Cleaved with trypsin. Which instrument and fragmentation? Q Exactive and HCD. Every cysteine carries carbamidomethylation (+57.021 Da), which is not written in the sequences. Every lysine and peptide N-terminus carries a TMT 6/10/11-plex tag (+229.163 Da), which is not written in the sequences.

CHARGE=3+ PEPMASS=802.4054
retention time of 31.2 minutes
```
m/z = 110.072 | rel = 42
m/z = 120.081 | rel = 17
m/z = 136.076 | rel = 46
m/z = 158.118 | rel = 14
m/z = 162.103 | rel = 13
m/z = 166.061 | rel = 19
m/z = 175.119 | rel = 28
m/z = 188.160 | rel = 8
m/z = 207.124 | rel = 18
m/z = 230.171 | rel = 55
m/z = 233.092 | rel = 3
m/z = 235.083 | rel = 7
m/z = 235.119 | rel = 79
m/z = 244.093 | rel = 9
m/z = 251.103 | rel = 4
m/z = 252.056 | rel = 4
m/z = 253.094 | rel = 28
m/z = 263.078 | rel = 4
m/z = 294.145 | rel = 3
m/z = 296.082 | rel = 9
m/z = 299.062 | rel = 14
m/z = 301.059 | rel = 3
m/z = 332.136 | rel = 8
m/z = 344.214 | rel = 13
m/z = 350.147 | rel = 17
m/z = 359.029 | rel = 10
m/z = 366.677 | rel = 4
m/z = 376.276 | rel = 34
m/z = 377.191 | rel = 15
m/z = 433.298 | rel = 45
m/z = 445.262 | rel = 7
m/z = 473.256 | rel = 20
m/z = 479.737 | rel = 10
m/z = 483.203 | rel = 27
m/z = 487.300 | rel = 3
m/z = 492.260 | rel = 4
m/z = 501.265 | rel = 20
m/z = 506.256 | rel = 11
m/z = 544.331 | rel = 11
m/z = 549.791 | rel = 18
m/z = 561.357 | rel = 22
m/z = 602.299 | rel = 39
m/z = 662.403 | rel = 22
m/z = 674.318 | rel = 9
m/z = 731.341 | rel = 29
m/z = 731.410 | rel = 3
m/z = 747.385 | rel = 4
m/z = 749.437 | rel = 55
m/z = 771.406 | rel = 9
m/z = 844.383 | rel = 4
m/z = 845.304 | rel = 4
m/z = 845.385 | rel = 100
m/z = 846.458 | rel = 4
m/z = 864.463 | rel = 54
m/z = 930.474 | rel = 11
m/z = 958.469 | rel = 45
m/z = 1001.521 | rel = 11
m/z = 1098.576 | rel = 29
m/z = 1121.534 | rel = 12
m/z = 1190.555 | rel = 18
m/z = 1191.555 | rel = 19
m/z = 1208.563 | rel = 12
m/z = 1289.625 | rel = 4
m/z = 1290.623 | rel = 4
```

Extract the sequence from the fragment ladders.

The precursor appears at m/z 802.4054 with charge 3+; its neutral mass is 2404.194 Da.

y series, read from the C-terminus, starting from water plus a proton (19.018):
y1 376.276: +357.258 = K(+229.16)
y2 433.298: +57.022 = G
y3 561.357: +128.059 = Q
y4 662.403: +101.046 = T
y5 749.437: +87.034 = S
y6 864.463: +115.026 = D
y7 1001.521: +137.058 = H
y8 1098.576: +97.055 = P
Last y ion to MH+: 1306.63 = a stretch of undetermined residues

Here is the b series, read from the N-terminus and starting from a proton (1.007):
b1 344.214: +343.207 = N with the terminal +229.16
b2 473.256: +129.042 = E
b3 602.299: +129.043 = E
b4 731.341: +129.042 = E
b5 845.385: +114.044 = N
b6 958.469: +113.084 = L/I
b7 1121.534: +163.065 = Y
b8 1208.563: +87.029 = S

Given the precursor mass, the b ion at 1208.563 and the y ion at 1098.576 break bonds that are 99.07 apart: V

The matched peptide is NEEENIYSVPHDSTQGK, calculated mass 2404.191 Da. The mass differences alone cannot distinguish L from I.

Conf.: secure, 99%
What each peak is:
  110.07 immonium H
  136.08 immonium Y
  207.12 int(PH-CO)
  230.17 whole tag
  233.09 int(YS-H2O)
  235.12 int(PH)
  244.09 int(EN)
  251.10 int(YS)
  253.09 int(HD)
  344.21 b1
  350.15 int(PHD)
  376.28 y1
  433.30 y2
  445.26 a2
  473.26 b2
  492.26 y7-H2O^2
  501.27 y7^2
  544.33 y3-NH3
  549.79 y8^2
  561.36 y3
  602.30 b3
  662.40 y4
  731.34 b4
  749.44 y5
  845.39 b5
  846.46 y6-H2O
  864.46 y6
  930.47 a6
  958.47 b6
  1001.52 y7
  1098.58 y8
  1121.53 b7
  1190.56 b8-H2O
  1191.56 b8-H2O 13C
  1208.56 b8
  1289.63 b9-H2O
  1290.62 b9-H2O 13C